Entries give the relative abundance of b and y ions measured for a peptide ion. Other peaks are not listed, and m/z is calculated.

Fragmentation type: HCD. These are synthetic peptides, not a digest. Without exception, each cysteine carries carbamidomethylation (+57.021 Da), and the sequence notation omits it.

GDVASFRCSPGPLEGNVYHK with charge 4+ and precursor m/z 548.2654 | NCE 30
147.113 319 y1
173.056 423 b2
272.124 464 b3
284.172 265 y2
447.235 328 y3
528.777 653 y9++
557.288 143 y10++
587.623 133 y15+++
605.814 602 y11++
616.633 476 y16+++
640.312 999 y17+++
660.346 317 y5
717.368 899 y6
846.410 973 y7
959.495 330 y8
1056.547 185 y9
1113.569 156 y10

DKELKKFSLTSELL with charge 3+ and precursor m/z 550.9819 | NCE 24
132.102 486 y1
244.129 24 b2
245.186 127 y2
371.727 2 b6++
373.172 21 b3
374.229 3 y3
445.261 3 b7++
461.261 3 y4
486.256 22 b4
545.319 49 b9++
595.843 28 b10++
614.351 12 b5
639.359 31 b11++
703.880 826 b12++
760.422 999 b13++
889.514 3 b7
1089.630 5 b9
1190.678 4 b10
1277.710 3 b11

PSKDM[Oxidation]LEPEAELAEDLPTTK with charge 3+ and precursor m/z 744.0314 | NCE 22
147.113 62 y1
157.097 9 b3++
185.092 22 b2
248.160 59 y2
313.187 48 b3
349.208 50 y3
402.211 15 y7++
409.192 130 b7++
437.729 50 y8++
446.261 699 y4
457.718 38 b8++
494.271 165 y9++
522.239 189 b9++
557.758 332 b10++
559.345 213 y5
575.249 28 b5
594.311 52 y11++
622.279 912 b11++
674.372 360 y6
678.821 998 b12++
688.333 95 b6
707.359 658 y13++
714.340 606 b13++
771.880 65 y14++
778.861 215 b14++
803.415 738 y7
817.376 570 b7
836.375 246 b15++
874.452 999 y8
892.917 289 b16++
901.940 14 y16++
914.429 31 b8
987.536 299 y9
991.967 16 b18++
1023.501 325 y18++
1042.491 22 b19++
1043.471 62 b9
1114.509 48 b10
1116.578 114 y10
1187.615 75 y11
1243.551 94 b11
1316.658 15 y12
1356.635 15 b12
1413.711 46 y13

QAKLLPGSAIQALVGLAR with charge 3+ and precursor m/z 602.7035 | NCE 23
175.119 83 y1
200.103 41 b2
246.156 145 y2
359.240 187 y3
398.240 91 b8++
414.259 259 y8++
416.262 967 y4
433.758 315 b9++
441.282 51 b4
470.801 186 y9++
490.300 352 b10++
515.330 788 y5
554.366 477 b5
589.848 999 b12++
626.872 176 y13++
628.414 666 y6
646.390 424 b13++
695.924 277 b14++
699.451 819 y7
724.435 141 b15++
795.472 109 b8
827.510 799 y8
866.509 820 b9
940.594 54 y9
979.594 243 b10

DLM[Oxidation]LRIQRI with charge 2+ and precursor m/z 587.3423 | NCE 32
132.102 40 y1
229.118 250 b2
288.203 75 y2
343.227 60 y5++
376.154 163 b3
399.769 108 y6++
416.262 152 y3
443.744 20 b7++
473.287 371 y7++
521.795 323 b8++
529.346 253 y4
529.829 999 y8++
645.339 65 b5
685.447 16 y5
758.423 40 b6
886.482 82 b7

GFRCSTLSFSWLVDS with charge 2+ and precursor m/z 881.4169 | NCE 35
221.077 480 y2
361.198 226 b3
709.309 265 b6
822.393 266 b7
909.425 464 b8
1056.493 309 b9
1143.525 999 b10
1329.604 586 b11
1442.688 185 b12

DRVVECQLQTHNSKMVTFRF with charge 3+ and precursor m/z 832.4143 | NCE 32
166.086 41 y1
272.135 101 b2
322.187 64 y2
371.204 67 b3
380.176 102 b6++
444.206 116 b7++
469.256 64 y3
470.272 185 b4
500.748 136 b8++
564.777 58 b9++
565.295 166 y9++
570.303 297 y4
599.315 423 b5
615.301 144 b10++
633.824 606 y10++
669.372 380 y5
683.830 255 b11++
684.348 478 y11++
740.852 518 b12++
759.345 235 b6
784.368 219 b13++
800.412 673 y6
804.919 139 y13++
848.415 255 b14++
887.404 599 b7
913.935 103 b15++
928.507 351 y7
948.964 137 y15++
963.470 179 b16++
1000.488 432 b8
1013.485 91 y16++
1013.993 90 b17++
1015.539 720 y8
1063.020 82 y17++
1112.554 307 y18++
1128.547 334 b9
1129.582 999 y9
1229.594 400 b10
1266.641 231 y10
1367.689 227 y11

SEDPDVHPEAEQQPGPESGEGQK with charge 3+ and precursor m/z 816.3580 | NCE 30
147.113 39 y1
217.082 228 b2
332.109 247 b3
332.193 69 y3
416.196 108 y8++
461.235 33 y4
493.233 788 y10++
518.257 67 y5
605.289 114 y6
643.257 62 b6
667.778 98 b12++
731.808 55 b13++
780.316 124 b7
831.384 239 y8
888.406 232 y9
985.458 999 y10
1006.411 47 b9
1058.483 96 y20++
1206.491 137 b11
1334.550 106 b12
1462.608 133 b13

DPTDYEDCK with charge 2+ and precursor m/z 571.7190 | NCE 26
147.113 107 y1
213.087 368 b2
307.143 666 y2
314.135 366 b3
357.642 14 y5++
422.170 249 y3
429.162 301 b4
465.679 152 y7++
514.206 842 y8++
551.213 372 y4
592.225 123 b5
714.276 788 y5
721.268 124 b6
829.303 931 y6
836.294 180 b7
930.351 999 y7
1027.404 25 y8

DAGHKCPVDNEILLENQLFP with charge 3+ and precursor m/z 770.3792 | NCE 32
116.071 999 y1
187.071 25 b2
244.093 138 b3
263.139 506 y2
381.152 70 b4
433.203 31 b8++
490.716 30 b9++
509.247 74 b5
612.259 330 b11++
668.801 756 b12++
725.343 993 b13++
781.885 391 b14++
846.406 272 b15++
865.398 55 b8
903.428 141 b16++
967.457 235 b17++
980.425 66 b9
1223.511 66 b11
1336.595 52 b12
1449.679 44 b13